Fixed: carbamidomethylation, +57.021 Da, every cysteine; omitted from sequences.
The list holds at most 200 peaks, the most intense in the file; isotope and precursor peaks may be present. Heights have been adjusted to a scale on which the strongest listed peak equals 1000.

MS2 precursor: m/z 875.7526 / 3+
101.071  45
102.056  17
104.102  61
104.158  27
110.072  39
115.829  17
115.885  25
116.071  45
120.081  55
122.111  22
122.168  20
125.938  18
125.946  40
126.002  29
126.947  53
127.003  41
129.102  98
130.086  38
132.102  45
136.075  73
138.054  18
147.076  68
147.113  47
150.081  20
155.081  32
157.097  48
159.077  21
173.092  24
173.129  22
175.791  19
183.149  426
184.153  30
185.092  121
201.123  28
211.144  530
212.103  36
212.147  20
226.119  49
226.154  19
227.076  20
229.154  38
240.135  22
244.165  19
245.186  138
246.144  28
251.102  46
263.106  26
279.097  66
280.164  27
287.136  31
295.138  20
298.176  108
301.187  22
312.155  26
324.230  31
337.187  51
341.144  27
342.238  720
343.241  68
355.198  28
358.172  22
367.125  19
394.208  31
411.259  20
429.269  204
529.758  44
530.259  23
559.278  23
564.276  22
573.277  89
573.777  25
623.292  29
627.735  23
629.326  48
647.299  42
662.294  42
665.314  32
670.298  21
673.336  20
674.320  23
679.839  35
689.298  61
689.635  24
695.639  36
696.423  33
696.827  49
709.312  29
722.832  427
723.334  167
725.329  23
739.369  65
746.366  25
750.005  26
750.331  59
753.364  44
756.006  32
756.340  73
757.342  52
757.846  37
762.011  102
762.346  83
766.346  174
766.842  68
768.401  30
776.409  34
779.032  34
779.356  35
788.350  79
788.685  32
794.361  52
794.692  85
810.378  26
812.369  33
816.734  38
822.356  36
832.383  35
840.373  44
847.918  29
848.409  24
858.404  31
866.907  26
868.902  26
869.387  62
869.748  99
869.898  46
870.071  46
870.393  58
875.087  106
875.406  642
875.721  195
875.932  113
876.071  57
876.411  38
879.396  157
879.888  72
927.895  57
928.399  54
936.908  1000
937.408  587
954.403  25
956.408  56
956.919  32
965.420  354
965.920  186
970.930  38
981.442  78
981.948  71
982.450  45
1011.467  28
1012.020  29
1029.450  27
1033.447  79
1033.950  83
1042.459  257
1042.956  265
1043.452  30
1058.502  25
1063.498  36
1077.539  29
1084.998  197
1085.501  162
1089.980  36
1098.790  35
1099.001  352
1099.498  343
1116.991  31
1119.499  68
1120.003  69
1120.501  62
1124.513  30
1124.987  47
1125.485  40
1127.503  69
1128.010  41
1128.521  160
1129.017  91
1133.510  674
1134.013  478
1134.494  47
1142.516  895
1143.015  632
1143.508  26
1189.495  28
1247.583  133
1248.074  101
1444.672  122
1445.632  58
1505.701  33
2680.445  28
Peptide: GQRRAGMATESPSDSPEDGPGLSPLL (confidence 0.99)
Molecular formula: C108H177N33O41S | Monoisotopic mass: 2624.2500 Da | Precursor error: -5.4 ppm | Bond coverage: 13 of 25 | Source protein: Mitochondrial tRNA-specific 2-thiouridylase 1 (TRMU, O75648) | Residues: 396-421 | Neutral mass: 2624.236 Da | Order not fixed by the main ion series: G1-E10, P12-S13, P16-E17, P20-G21
Fragment matches: Q immonium (101.07) | E immonium (102.06) | y1 (132.10) | internal GP (155.08) | internal SP-CO (157.10) | internal AT (173.09) | internal LS-CO (173.13) | internal PL-CO (183.15) | internal PL-CO isotope (184.15) | internal SP (185.09) | internal LS (201.12) | internal PL (211.14) | internal GPG (212.10) | internal PL isotope (212.15) | y2 (245.19) | internal LSP-H2O (280.16) | internal LSP (298.18) | y3-H2O (324.23) | y3 (342.24) | y3 isotope (343.24) | internal PGLS (355.20) | y4-H2O (411.26) | y4 (429.27) | b10++ (529.76) | b10++ isotope (530.26) | b11-H2O++ (564.28) | b11++ (573.28) | b11++ isotope (573.78) | b13++ (665.31) | y7 (696.42) | b14++ (722.83) | b14++ isotope (723.33) | b7-H2O (739.37) | b15++ (766.35) | b15++ isotope (766.84) | precursor-H2O+++ (869.75) | precursor-NH3+++ (870.07) | b17++ (879.40) | b18-H2O++ (927.90) | b18-H2O++ isotope (928.40) | b18++ (936.91) | b18++ isotope (937.41) | b19-H2O++ (956.41) | b19++ (965.42) | b19++ isotope (965.92) | b21-H2O++ (1033.45) | b21-H2O++ isotope (1033.95) | b21++ (1042.46) | b21++ isotope (1042.96) | b21++ 2nd isotope (1043.45) | b22++ (1099.00) | b22++ isotope (1099.50) | b11-NH3 (1128.52) | b23-H2O++ (1133.51) | b23-H2O++ isotope (1134.01) | b23++ (1142.52) | b23++ isotope (1143.02) | b23++ 2nd isotope (1143.51) | b25++ (1247.58) | b25++ isotope (1248.07) | b14 (1444.67)

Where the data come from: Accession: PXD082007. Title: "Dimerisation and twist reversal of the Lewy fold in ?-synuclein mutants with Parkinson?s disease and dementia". The sample originates from Homo sapiens. Sarkosyl-insoluble pellets dissolved in hexafluoroisopropanol, dried, reduced/alkylated in urea, digested with Lys-C then trypsin, desalted on C18/Poros R3 stage tips; label-free LC-MS/MS on Q Exactive Plus Orbitrap. Experimental condition: material: brain; extract: sarkosyl-insoluble fraction; method: label-free LC-MS/MS, Q Exactive Plus. Enzyme: trypsin. Ion dissociation was performed by HCD.